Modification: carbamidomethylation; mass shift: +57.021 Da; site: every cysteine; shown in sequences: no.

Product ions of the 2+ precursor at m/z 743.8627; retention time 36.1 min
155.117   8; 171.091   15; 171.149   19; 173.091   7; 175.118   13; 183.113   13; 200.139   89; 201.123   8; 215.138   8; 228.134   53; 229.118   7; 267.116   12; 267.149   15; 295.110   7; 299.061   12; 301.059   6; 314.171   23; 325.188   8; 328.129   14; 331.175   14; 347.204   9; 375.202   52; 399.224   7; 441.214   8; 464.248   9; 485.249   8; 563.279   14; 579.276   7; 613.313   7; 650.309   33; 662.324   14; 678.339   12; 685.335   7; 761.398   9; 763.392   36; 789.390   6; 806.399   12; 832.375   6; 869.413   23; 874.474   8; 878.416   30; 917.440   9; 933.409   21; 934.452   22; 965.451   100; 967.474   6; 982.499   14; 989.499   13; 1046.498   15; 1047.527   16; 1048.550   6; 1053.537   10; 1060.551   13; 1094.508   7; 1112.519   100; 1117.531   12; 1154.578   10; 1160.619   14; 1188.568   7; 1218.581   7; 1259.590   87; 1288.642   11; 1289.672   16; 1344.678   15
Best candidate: NLFFSDLSSETAR
Reliability: 99%
Could also be: none
Mods: none; Molecular formula: C65H99N17O23; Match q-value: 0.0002; Precursor neutral mass: 1485.711 Da; Stretches of unproven order: N1-L2, S9-E10, T11-A12
Ions assigned: int TA (173.091), y1 (175.118), int LS-H2O (183.113), a2 (200.139), int LS (201.123), b2 (228.134), int DL (229.118), y3 (347.204), b3 (375.202), y5 (563.279), y6 (650.309), y7 (763.392), y8 (878.416), y9 (965.451), y10-H2O (1094.508), y10 (1112.519), y11 (1259.590)

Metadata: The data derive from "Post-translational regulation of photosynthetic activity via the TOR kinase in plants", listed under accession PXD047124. The sample derives from Nicotiana benthamiana. Conditions of this sample: material: leaf. The sample was digested using trypsin. Precursors were fragmented using HCD; instrument: Q Exactive.